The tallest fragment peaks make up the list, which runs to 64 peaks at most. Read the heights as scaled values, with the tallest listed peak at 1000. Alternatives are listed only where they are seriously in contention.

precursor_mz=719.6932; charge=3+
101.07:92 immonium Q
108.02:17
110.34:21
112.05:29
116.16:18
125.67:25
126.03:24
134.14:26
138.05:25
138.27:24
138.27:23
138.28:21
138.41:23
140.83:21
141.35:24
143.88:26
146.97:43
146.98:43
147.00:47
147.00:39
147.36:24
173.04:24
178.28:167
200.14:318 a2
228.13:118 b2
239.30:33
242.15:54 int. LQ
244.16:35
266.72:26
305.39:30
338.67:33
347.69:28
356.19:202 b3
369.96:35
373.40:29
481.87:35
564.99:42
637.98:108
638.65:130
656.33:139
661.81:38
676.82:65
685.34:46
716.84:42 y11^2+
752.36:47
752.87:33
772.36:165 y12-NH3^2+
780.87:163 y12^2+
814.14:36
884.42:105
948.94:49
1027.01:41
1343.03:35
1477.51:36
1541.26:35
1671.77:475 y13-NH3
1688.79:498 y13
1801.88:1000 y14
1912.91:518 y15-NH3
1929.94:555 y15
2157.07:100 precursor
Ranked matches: {"NLQLQQQQQQHQQHQSR": 0.90}
Modifications: none
Chemical formula: C87H141N35O30
Calculated monoisotopic mass: 2156.0584 Da
Explained intensity: 68%
Cleavages seen: 5 of 16
Precursor neutral mass: 2156.058 Da
Residues the ladder does not order: N1-L2, Q7-R17

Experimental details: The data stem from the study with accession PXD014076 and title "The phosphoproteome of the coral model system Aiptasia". Sampled organism(s): Exaiptasia diaphana. Conditions of this sample: material: whole anemones; extract: TiO2 phosphopeptide enrichment after high pH fractionation. Protein cleavage by trypsin. Charge deconvolution was applied to those fragments whose charge was readable.